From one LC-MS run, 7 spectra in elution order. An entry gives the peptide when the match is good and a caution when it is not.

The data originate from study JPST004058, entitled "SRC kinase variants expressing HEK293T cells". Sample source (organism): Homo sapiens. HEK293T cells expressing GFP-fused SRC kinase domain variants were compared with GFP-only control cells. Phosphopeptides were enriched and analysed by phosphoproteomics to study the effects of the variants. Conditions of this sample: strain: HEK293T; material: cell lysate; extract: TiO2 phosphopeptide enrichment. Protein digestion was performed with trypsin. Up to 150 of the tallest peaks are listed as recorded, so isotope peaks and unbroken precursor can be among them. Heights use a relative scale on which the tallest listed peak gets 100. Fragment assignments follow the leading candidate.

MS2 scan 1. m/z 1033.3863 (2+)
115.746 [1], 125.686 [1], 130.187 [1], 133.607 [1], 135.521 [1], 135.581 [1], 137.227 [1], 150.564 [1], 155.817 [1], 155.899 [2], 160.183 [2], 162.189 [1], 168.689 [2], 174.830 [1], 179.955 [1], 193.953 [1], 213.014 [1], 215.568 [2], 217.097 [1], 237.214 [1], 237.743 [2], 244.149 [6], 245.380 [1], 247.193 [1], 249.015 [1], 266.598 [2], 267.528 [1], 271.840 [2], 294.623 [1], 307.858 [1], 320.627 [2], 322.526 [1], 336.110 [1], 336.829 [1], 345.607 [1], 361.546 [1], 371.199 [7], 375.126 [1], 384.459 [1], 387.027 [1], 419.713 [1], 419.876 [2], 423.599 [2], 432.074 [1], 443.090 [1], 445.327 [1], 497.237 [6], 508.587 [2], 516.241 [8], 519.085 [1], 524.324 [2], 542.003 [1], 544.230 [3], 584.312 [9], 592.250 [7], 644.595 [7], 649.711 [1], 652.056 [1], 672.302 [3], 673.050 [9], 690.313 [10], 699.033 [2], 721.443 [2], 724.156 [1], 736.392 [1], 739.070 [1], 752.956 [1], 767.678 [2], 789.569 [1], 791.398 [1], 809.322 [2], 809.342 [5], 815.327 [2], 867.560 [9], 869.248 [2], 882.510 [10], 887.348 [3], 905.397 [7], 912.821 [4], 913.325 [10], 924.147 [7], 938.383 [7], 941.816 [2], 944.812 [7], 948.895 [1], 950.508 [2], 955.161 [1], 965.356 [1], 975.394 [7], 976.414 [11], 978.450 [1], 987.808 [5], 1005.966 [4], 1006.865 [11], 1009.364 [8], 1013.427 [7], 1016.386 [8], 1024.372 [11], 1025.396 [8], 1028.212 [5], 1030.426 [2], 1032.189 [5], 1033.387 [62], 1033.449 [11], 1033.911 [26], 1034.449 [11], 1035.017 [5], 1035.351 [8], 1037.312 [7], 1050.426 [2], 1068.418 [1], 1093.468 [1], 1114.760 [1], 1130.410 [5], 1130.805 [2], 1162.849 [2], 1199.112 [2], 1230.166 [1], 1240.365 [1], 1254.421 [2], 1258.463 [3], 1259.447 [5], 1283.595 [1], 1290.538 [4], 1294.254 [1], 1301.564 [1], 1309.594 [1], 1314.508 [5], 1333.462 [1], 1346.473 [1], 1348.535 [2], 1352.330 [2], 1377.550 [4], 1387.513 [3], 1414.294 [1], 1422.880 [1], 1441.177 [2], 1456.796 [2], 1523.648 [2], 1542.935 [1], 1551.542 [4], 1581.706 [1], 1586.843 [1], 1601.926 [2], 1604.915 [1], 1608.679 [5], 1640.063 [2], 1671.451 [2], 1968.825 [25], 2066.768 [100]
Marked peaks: 592.250 y5; 1551.542 y14; 371.199 b3 +EIQ; 1258.463 b12; 1387.513 b13 +E; 497.237 b5-H2O; 672.302 b7-NH3; 1024.372 precursor-H2O++
Interpretation: EIQSGSSSS[Phospho]DAEESSEDNK (0.25); alternatively EIQSGSSS[Phospho]SDAEESSEDNK (0.20); alternatively EIQSGSSSSDAEESS[Phospho]EDNK (0.15); alternatively EIQSGSSSSDAEES[Phospho]SEDNK (0.15); alternatively something unlisted (0.25)

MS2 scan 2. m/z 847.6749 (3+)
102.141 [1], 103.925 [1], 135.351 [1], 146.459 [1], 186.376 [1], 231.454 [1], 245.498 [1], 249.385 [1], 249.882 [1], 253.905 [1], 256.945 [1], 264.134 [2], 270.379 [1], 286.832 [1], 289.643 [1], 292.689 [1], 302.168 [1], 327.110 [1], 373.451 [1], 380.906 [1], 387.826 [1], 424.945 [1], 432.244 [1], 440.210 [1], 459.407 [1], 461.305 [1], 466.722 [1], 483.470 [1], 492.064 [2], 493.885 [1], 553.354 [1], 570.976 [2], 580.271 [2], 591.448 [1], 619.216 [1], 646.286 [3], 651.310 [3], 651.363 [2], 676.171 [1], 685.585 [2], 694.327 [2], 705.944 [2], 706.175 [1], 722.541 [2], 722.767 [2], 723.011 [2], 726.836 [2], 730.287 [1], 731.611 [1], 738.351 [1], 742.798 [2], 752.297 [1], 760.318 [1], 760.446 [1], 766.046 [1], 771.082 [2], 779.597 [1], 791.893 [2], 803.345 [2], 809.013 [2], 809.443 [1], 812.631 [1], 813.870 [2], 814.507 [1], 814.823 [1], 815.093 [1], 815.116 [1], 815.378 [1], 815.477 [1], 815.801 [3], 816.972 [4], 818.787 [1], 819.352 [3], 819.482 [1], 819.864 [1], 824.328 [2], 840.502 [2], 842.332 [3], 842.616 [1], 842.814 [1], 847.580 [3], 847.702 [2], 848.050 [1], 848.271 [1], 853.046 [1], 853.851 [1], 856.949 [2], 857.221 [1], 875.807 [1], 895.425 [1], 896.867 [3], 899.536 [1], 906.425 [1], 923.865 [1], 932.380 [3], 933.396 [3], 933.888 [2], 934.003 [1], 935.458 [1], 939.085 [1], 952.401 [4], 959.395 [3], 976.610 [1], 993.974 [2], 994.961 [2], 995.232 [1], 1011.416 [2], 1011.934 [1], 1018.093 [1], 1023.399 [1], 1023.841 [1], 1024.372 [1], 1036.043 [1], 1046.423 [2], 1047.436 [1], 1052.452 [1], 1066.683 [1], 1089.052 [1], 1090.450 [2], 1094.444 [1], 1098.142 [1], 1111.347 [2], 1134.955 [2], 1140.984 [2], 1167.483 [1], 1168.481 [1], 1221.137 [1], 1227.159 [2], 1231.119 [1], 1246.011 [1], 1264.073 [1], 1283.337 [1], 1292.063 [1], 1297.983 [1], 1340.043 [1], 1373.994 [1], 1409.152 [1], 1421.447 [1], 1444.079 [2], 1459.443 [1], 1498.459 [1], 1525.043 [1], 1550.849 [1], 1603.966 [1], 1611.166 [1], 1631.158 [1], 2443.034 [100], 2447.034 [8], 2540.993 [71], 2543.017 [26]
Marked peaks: 952.401 y9; 1167.483 y11 +QS; 760.318 y14++ +QHS; 896.867 y17++ +SAD; 932.380 y18++ +A; 1011.416 y20++ +SA; 1090.450 y22++ +AS; 923.865 y18-NH3++; 959.395 y19-NH3++; 1046.423 y21-NH3++; 264.134 b3-H3PO4; 580.271 b7-H3PO4; 651.310 b8-H3PO4; 1052.452 b12-H3PO4; 742.798 b15-H2O++; 814.823 b17-H2O++; 1134.955 b24-H3PO4++; 2540.993 precursor; 1168.481 y11 isotope
Interpretation: S[Phospho]PPASSAASADQHSQSGSSSDNTER (0.90)
Backbone bonds with an ion: 7 of 24

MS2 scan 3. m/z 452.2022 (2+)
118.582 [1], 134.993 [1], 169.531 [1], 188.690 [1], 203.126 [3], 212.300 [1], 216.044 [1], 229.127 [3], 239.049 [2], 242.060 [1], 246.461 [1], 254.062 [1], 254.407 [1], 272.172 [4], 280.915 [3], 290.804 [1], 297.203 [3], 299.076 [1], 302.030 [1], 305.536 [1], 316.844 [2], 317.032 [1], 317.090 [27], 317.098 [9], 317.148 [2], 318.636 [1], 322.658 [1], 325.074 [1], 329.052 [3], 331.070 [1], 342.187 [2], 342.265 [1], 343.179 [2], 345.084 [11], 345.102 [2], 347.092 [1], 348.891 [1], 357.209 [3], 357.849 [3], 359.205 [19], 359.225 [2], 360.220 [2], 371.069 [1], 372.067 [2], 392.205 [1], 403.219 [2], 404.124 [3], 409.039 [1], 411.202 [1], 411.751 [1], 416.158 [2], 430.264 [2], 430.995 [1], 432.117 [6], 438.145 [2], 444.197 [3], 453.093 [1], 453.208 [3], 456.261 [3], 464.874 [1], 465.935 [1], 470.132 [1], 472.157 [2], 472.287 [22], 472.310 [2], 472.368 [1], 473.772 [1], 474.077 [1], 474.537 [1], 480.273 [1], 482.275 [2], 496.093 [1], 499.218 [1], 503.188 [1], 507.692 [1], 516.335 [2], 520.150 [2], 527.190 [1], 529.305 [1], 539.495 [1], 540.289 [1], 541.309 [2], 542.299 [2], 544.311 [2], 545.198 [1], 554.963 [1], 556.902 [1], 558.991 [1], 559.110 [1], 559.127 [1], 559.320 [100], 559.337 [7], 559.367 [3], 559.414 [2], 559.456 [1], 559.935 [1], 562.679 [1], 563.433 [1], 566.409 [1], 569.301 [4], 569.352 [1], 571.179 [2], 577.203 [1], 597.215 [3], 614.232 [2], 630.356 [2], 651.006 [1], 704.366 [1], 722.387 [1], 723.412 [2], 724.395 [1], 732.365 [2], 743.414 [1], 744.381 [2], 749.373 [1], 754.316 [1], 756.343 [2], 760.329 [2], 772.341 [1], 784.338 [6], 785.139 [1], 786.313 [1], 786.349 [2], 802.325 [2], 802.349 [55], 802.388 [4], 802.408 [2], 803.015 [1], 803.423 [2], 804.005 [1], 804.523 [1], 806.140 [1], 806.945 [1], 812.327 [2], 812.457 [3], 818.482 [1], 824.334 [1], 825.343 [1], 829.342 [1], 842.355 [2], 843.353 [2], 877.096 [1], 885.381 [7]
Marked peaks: 272.172 y2 +PR; 359.205 y3 +S; 472.287 y4 +L; 559.320 y5 +S; 802.349 y6 +Y[Phospho]; 345.084 b2 +TY[Phospho]; 432.117 b3 +S; 545.198 b4 +L; 541.309 y5-H2O; 784.338 y6-H2O; 527.190 b4-H2O; 317.090 a2; 404.124 a3; 331.070 int Y[Phospho]S; 216.044 immonium Y(ph)
Interpretation: TY[Phospho]SLSPR (0.99)
Backbone bonds with an ion: 5 of 6

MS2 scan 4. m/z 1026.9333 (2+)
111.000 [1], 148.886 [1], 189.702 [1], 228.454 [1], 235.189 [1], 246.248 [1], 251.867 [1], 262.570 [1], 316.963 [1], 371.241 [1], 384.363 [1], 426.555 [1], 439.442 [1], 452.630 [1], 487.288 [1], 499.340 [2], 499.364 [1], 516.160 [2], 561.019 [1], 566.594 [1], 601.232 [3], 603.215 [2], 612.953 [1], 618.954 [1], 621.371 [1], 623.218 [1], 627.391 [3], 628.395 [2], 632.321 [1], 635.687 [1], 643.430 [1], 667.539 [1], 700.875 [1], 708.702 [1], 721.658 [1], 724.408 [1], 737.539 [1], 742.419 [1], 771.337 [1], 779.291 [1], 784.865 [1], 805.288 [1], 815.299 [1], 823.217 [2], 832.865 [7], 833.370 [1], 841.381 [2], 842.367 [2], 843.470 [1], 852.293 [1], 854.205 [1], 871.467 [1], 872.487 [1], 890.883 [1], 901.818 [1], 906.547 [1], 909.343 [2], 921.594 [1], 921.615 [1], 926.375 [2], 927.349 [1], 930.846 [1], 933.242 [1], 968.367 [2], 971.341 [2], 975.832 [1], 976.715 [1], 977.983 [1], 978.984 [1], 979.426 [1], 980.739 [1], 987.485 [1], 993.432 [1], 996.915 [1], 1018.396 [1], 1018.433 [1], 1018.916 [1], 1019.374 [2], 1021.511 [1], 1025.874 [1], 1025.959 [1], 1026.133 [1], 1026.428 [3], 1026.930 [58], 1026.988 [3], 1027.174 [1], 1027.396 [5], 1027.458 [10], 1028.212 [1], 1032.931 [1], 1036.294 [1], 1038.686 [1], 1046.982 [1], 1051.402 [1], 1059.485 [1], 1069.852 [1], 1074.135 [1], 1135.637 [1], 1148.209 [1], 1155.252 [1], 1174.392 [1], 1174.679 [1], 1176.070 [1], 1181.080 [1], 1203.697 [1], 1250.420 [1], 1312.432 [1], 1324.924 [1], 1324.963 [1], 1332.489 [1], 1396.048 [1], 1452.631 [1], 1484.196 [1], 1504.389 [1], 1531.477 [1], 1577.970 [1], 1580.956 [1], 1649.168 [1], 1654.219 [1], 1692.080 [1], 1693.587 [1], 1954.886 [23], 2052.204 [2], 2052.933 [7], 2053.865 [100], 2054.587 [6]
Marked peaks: 371.241 y3 +PVR; 499.340 y4 +K; 627.391 y5 +Q; 742.419 y6 +D; 871.467 y7 +E; 1452.631 y12; 832.865 y14++ +PD; 601.232 b5; 771.337 b7 +GL; 724.408 y6-H2O; 841.381 y15-H3PO4++; 890.883 b16-H3PO4++; 1018.433 precursor-NH3++; 1026.930 precursor++; 628.395 y5 isotope; 833.370 y14++ isotope
Interpretation: LC[Carbamidomethyl]DPDGLS[Phospho]DEEDQKPVR (0.90)
Backbone bonds with an ion: 8 of 16

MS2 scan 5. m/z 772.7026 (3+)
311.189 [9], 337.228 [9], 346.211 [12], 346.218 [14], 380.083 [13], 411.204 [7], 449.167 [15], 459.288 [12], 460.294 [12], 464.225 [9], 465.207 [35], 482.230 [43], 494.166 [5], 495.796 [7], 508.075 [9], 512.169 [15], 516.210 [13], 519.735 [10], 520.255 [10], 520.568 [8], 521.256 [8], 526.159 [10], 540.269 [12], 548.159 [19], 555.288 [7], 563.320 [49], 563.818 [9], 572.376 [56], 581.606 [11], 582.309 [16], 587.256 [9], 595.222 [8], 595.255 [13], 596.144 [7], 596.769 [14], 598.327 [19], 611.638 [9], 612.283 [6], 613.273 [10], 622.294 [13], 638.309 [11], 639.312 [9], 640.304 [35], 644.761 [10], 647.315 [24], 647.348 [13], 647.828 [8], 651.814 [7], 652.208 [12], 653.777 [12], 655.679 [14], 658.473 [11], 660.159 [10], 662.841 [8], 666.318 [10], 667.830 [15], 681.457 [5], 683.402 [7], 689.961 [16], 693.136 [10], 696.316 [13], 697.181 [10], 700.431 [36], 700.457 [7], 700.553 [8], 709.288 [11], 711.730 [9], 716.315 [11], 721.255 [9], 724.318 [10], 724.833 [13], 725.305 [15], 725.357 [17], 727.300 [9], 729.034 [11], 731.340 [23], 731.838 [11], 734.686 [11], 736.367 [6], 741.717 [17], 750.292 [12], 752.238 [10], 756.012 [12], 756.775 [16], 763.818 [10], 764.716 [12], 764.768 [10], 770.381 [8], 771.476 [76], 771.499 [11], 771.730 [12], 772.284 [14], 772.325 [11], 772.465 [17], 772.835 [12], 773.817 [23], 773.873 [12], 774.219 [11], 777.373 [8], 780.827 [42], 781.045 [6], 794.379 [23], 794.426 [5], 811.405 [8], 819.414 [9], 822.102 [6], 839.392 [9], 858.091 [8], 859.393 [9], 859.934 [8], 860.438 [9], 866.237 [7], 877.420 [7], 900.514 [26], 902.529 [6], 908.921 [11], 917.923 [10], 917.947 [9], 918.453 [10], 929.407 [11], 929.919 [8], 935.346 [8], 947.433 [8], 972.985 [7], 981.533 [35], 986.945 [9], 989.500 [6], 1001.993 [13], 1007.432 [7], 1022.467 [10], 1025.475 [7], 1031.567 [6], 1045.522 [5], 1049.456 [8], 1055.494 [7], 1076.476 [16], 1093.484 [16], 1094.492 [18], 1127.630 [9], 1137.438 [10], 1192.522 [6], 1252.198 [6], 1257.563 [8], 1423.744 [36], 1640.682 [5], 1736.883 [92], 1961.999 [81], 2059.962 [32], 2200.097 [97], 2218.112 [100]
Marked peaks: 346.211 y3 +QAK; 459.288 y4 +I; 572.376 y5 +I; 700.431 y6 +Q; 900.514 y8 +EA; 563.320 y10++ +PQ; 917.923 y16++; 2059.962 y18 +PQ; 1094.492 y19++ +Q; 482.230 b4; 666.318 b6 +PS; 794.379 b7 +Q; 683.402 y6-NH3; 638.309 y11-NH3++; 1736.883 y16-H3PO4; 908.921 y16-H2O++; 1961.999 y18-H3PO4; 1045.522 y19-H3PO4++; 464.225 b4-H2O; 465.207 b4-NH3; 877.420 b8-H2O; 1007.432 b9-NH3; 1093.484 b10-H3PO4; 639.312 int PQPSQT; 563.818 y10++ isotope
Interpretation: QQPQPSQTES[Phospho]PQEAQIIQAK (0.55); alternatively QQPQPSQT[Phospho]ESPQEAQIIQAK (0.40)

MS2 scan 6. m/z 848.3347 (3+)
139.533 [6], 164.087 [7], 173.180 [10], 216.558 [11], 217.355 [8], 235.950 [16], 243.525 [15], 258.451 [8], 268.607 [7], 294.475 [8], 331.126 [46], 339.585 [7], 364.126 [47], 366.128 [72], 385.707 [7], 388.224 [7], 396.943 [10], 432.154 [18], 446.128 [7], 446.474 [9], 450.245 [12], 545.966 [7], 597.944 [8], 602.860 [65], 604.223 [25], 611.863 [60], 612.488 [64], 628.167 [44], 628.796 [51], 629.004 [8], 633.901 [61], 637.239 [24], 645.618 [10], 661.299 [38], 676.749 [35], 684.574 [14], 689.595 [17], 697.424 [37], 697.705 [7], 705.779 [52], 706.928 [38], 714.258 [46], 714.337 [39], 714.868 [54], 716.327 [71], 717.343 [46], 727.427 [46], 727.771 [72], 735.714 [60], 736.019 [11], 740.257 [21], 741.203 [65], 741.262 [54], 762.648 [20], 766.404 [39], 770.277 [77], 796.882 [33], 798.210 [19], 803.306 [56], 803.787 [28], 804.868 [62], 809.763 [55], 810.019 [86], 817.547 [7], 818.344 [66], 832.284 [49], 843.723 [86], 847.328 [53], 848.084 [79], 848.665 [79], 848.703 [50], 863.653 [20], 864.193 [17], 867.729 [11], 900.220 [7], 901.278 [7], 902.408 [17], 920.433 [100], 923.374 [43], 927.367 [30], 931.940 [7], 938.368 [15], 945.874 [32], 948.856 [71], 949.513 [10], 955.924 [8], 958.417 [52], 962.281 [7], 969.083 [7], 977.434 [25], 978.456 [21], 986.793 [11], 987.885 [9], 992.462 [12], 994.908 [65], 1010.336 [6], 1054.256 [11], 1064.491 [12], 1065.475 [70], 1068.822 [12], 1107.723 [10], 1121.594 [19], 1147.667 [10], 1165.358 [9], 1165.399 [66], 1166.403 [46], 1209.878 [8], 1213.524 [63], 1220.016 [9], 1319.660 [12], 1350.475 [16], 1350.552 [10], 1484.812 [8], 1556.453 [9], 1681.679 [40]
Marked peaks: 716.327 y7; 920.433 y9 +GF; 977.434 y10 +G; 1064.491 y11 +S; 661.299 y13++ +QE; 364.126 b3 +[Gln->pyro-Glu]-QDH; 1165.399 b10; 1350.475 b12 +GQ; 740.257 b13++ +E; 902.408 y9-H2O; 945.874 y18-H2O++; 803.787 b15-NH3++; 832.284 b16-NH3++; 948.856 b18-H2O++; 1166.403 b10 isotope
Interpretation: [Gln->pyro-Glu]-QDHPSSMGVY[Phospho]GQESGGFSGPGENR (0.90)
Backbone bonds with an ion: 8 of 23

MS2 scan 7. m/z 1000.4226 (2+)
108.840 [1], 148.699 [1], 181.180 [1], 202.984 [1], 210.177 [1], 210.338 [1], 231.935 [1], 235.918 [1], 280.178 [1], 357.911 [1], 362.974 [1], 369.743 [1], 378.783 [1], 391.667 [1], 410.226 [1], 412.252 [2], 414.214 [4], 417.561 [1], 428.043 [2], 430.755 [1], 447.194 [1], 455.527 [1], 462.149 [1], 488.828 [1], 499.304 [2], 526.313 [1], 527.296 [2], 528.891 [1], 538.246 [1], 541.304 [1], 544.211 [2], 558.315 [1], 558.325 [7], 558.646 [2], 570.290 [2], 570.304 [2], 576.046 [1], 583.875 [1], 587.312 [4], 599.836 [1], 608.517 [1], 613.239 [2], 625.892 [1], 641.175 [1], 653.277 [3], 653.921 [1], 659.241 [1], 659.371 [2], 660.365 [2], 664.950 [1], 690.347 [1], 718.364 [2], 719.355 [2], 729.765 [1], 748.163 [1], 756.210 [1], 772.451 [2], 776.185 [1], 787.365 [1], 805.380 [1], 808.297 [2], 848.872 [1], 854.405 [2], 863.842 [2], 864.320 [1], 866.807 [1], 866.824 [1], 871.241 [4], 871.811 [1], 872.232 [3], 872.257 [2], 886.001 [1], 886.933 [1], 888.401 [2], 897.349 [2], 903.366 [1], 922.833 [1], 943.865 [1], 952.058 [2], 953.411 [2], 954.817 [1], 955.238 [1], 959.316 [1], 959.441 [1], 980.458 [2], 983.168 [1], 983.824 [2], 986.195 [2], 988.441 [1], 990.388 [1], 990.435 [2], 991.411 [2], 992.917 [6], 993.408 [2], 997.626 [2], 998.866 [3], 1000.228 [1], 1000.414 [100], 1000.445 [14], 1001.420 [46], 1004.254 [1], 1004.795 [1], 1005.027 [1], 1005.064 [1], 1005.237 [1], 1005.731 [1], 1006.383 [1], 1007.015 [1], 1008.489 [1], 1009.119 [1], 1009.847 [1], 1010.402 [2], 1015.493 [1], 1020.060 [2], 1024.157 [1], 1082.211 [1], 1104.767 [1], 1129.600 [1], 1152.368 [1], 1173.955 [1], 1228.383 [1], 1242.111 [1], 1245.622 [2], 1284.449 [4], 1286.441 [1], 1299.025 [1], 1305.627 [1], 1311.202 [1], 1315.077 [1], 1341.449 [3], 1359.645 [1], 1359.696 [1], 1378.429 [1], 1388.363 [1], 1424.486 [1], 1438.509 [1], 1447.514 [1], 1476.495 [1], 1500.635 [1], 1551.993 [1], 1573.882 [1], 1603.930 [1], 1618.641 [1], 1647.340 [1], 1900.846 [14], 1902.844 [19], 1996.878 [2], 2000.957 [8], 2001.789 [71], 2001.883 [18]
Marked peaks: 558.325 y5; 659.371 y6 +T; 772.451 y7 +I; 1129.600 y11; 1359.645 y13 +DD; 641.175 b5; 756.210 b6 +D; 871.241 b7 +D; 1228.383 b11; 1341.449 b12 +I; 541.304 y5-NH3; 1424.486 b13-H2O; 991.411 precursor-H2O++; 1000.414 precursor++
Interpretation: KDDS[Phospho]DDDGGGWITPSNIK (0.90)
Backbone bonds with an ion: 6 of 17